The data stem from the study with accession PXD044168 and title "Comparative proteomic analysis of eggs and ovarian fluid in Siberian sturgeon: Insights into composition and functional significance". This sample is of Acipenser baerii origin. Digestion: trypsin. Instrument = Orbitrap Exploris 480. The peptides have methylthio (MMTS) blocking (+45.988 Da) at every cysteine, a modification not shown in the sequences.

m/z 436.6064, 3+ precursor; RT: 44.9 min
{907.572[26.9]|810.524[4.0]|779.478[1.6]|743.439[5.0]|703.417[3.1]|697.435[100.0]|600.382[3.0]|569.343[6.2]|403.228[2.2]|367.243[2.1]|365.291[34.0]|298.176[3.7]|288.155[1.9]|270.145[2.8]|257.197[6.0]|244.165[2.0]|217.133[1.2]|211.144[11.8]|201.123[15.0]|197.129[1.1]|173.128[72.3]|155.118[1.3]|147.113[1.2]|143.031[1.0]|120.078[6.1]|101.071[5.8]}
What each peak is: 147.113: y1 +K; 600.382: y5; 697.435: y6 +P; 810.524: y7 +I; 907.572: y8 +P; 201.123: b2 +TV; 288.155: b3 +S; 270.145: b3-18; 173.128: a2; 211.144: int. LP; 298.176: int. SLP; 367.243: int. PIR
Rank 1: TVSLPIPIRPSK
Probability correct: 99%
Lower-ranked matches: none
Theoretical neutral mass: 1306.7973 Da; Error: +0.1 ppm; Matched intensity: 76%; Cleavages seen: 7 of 11; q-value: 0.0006; Neutral mass: 1306.797 Da